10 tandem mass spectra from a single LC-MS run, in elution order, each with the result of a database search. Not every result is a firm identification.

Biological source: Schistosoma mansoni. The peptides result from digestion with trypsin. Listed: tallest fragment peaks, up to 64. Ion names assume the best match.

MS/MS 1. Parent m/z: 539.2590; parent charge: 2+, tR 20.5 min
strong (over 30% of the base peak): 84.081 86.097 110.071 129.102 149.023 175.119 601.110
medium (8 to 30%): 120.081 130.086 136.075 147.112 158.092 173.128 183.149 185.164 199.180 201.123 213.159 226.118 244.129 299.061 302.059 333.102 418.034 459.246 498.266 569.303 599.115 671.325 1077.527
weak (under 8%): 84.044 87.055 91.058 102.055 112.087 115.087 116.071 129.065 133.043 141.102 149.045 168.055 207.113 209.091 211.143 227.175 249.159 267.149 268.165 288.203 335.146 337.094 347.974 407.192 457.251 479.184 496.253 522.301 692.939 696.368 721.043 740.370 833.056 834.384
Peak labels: y1+ at 175.119 | y3+ at 459.246 | y5+ at 671.325 | y6+ at 834.384 | b2+ at 244.129 | b3+ at 407.192 | y1-NH3+ at 158.092 | b2-H2O+ at 226.118 | K-NH3 immonium at 84.081 | H immonium at 110.071 | R-NH3 immonium at 112.087 | F immonium at 120.081 | Y immonium at 136.075
First choice: DKYPN[Deamidated]HFR
Confidence in the match: 0.90
Bonds covered: 4 of 7; Residues the ladder does not order: D1-K2, P4-N5, H6-F7

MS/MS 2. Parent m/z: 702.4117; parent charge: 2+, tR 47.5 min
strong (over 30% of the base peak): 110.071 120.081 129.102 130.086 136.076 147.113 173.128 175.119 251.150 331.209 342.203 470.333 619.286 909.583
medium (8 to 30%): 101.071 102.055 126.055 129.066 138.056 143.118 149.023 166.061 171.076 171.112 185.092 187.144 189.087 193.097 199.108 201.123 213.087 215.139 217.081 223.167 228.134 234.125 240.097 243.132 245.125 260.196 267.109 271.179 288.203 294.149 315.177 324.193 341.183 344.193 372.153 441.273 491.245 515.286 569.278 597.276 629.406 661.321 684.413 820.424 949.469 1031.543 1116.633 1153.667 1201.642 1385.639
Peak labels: y1+ at 147.113 | y2+ at 260.196 | y11+ at 1153.667 | b2+ at 251.150 | b10+ at 1031.543 | y1-H2O+ at 129.102 | y1-NH3+ at 130.086 | H immonium at 110.071
First choice: LHVDNRPGAALLK
Confidence in the match: 0.50

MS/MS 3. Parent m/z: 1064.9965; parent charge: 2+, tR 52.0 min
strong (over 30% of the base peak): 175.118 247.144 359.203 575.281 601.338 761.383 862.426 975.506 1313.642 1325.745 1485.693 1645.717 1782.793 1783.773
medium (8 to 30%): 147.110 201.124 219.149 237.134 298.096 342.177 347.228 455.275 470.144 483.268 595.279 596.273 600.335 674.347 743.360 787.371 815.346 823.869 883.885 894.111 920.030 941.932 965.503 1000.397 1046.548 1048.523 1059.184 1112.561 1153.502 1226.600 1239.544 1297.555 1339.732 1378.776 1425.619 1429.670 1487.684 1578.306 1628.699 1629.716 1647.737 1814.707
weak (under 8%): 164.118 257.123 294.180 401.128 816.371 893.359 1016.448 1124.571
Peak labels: y1+ at 175.118 | y3+ at 359.203 | y5+ at 575.281 | y6+ at 674.347 | y7+ at 761.383 | y8+ at 862.426 | y9+ at 975.506 | y10+ at 1112.561 | y11+ at 1226.600 | y12+ at 1313.642 | y14+ at 1485.693 | y14++ at 743.360 | y15+ at 1645.717 | y16+ at 1782.793 | b2+ at 247.144 | b4+ at 483.268 | b7+ at 815.346 | b10+ at 1153.502 | y3-NH3+ at 342.177 | y15-NH3+ at 1628.699 | a2+ at 219.149 | a4+ at 455.275 | VH internal at 237.134 | HC[Carbamidomethyl] internal at 298.096 | HC[Carbamidomethyl]GD internal at 470.144 | y15-NH3+ isotope at 1629.716
First choice: VFVHC[Carbamidomethyl]GDSNHLTSVSEPSR isolated at M+1
Confidence in the match: 0.99
Bonds covered: 14 of 18; Residues the ladder does not order: V1-F2, G6-D7, S15-E16, P17-S18

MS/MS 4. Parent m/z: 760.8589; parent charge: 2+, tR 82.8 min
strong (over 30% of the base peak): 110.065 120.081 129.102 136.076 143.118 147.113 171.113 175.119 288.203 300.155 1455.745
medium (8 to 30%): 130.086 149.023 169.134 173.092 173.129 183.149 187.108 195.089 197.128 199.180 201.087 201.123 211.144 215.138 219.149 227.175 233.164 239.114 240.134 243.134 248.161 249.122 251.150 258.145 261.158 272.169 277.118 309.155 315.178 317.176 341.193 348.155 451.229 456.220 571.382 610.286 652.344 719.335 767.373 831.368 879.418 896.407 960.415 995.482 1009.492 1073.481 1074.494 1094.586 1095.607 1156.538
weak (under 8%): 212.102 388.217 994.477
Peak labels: y1+ at 147.113 | y3+ at 341.193 | y4+ at 456.220 | y7+ at 831.368 | y8+ at 960.415 | b2+ at 171.113 | b3+ at 300.155 | y1-H2O+ at 129.102 | y1-NH3+ at 130.086 | y6-CH4SO+ at 652.344 | y8-CH4SO+ at 896.407 | y9-CH4SO+ at 1009.492 | a2+ at 143.118 | AEF internal at 348.155 | F immonium at 120.081
First choice: VAEFLEDM[Oxidation]IDGHK isolated at M+1
Confidence in the match: 0.99
Bonds covered: 7 of 12; Residues the ladder does not order: V1-A2, F4-L5, D7-I9, G11-H12

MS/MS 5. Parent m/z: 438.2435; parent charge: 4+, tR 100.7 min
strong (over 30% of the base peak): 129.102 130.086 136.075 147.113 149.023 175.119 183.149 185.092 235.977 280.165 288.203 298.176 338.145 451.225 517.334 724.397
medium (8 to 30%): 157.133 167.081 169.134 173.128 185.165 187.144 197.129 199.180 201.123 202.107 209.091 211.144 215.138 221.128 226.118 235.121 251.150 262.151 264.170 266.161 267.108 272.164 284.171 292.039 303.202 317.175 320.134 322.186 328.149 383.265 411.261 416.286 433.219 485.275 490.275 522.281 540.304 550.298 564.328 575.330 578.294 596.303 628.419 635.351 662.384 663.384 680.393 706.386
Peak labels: y1+ at 147.113 | y2+ at 284.171 | y6+ at 724.397 | b2+ at 185.092 | b3+ at 298.176 | b4+ at 411.261 | b5+ at 540.304 | y1-H2O+ at 129.102 | y1-NH3+ at 130.086 | y2-H2O+ at 266.161 | y6-H2O+ at 706.386 | b2-H2O+ at 167.081 | b3-H2O+ at 280.165 | a4+ at 383.265 | PTE internal at 328.149 | PTELH internal at 578.294
First choice: PSILELMNKPTELHK
Confidence in the match: 0.99
Bonds covered: 7 of 14; Residues the ladder does not order: P1-S2, L6-K9, P10-L13

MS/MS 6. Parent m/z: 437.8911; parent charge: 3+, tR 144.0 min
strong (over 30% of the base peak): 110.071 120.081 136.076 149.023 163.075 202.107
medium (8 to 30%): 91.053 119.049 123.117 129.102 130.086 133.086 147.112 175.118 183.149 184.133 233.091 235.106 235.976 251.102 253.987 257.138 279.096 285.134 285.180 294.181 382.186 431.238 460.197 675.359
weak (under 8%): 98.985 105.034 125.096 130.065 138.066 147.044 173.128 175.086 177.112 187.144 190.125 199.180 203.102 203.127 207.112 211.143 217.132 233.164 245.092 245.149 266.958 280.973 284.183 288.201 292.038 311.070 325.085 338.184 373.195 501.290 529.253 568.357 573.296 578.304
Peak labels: y1+ at 147.112 | y2+ at 294.181 | y3+ at 431.238 | y4+ at 578.304 | y5+ at 675.359 | y5++ at 338.184 | b2+ at 279.096 | y1-H2O+ at 129.102 | y1-NH3+ at 130.086 | a2+ at 251.102 | PFH internal at 382.186 | PFHF internal at 529.253 | H immonium at 110.071 | F immonium at 120.081 | Y immonium at 136.076
First choice: YDFPLPFHFK isolated at M+1
Confidence in the match: 0.99
Bonds covered: 6 of 9; Residues the ladder does not order: Y1-D2, F3-L5

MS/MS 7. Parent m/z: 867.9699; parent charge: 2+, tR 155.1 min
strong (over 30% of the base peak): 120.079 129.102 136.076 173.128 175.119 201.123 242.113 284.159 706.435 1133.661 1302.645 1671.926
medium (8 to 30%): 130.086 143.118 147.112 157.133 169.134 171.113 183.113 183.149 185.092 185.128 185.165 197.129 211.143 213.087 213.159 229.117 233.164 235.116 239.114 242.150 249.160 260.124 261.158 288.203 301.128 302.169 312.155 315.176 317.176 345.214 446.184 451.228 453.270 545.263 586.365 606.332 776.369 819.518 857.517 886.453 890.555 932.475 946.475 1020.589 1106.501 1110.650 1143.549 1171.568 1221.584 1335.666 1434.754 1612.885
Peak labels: y1+ at 175.119 | y2+ at 288.203 | y8+ at 857.517 | y9+ at 1020.589 | y10+ at 1133.661 | b4+ at 446.184 | Y immonium at 136.076
First choice: SKDDGVLYTIAGNLLR
Confidence in the match: 0.70

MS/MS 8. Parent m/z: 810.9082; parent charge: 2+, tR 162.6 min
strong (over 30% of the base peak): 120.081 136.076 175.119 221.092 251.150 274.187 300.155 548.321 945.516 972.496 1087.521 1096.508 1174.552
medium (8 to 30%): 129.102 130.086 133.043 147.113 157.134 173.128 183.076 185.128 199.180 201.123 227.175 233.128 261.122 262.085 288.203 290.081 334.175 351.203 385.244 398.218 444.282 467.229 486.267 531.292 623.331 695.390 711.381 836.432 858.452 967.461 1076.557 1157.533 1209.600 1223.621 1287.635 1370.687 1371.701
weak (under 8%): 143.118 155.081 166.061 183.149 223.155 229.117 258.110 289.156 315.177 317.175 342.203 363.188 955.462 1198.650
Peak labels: y1+ at 175.119 | y2+ at 288.203 | y4+ at 548.321 | y5+ at 695.390 | y6+ at 858.452 | y7+ at 972.496 | y8+ at 1087.521 | y9+ at 1174.552 | y10+ at 1287.635 | b2+ at 221.092 | b3+ at 334.175 | y4-NH3+ at 531.292 | y7-NH3+ at 955.462 | y9-NH3+ at 1157.533 | IS-CO internal at 173.128 | II-CO internal at 199.180 | IS internal at 201.123 | II internal at 227.175 | PY-CO internal at 233.128 | PY internal at 261.122 | F immonium at 120.081 | Y immonium at 136.076
First choice: YGIISN[Deamidated]NYFPYLR
Confidence in the match: 0.98
Bonds covered: 10 of 12; Residues the ladder does not order: Y1-G2, P10-Y11

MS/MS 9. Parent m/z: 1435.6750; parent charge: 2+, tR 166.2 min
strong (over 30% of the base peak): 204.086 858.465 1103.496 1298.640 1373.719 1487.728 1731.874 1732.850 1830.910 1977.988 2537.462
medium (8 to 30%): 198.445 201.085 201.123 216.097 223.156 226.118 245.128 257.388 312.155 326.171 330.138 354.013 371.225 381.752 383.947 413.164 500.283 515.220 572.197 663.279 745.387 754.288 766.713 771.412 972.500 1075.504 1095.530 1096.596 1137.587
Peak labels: y6+ at 745.387 | y7+ at 858.465 | y13+ at 1487.728 | y15+ at 1731.874 | y16+ at 1830.910 | y17+ at 1977.988 | b7-NH3+ at 572.197 | SGGQ internal at 330.138 | LTER internal at 500.283
First choice: DSGGQSGSSEFVMIDDVSNVLTERPDK isolated at M+1
Confidence in the match: 0.55

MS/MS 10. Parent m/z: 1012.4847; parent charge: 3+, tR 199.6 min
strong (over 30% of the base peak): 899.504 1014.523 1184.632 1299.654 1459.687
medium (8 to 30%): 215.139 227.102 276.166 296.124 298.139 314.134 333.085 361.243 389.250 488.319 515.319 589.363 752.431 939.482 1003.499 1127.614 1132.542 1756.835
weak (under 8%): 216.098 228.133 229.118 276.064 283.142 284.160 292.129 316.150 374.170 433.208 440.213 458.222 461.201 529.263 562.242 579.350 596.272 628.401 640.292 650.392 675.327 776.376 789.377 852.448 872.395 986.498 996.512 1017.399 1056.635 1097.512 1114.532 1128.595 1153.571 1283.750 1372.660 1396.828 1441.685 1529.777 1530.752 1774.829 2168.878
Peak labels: y3+ at 361.243 | y5+ at 579.350 | y6+ at 650.392 | y8+ at 852.448 | y9+ at 939.482 | y11+ at 1153.571 | y15+ at 1529.777 | b3+ at 314.134 | b4+ at 461.201 | b3-H2O+ at 296.124 | a4+ at 433.208
First choice: SPEFYQLFEHVQGTAFDVSSDAFATLK isolated at M+1
Confidence in the match: 0.70
Not ruled out: SPEFYQ[Deamidated]LFEHVQGTAFDVSSDAFATLK (prob. 0.10); SPEFYQLFEHVQ[Deamidated]GTAFDVSSDAFATLK (prob. 0.10)
The 1 Da shift has two readings: isotope or deamidation.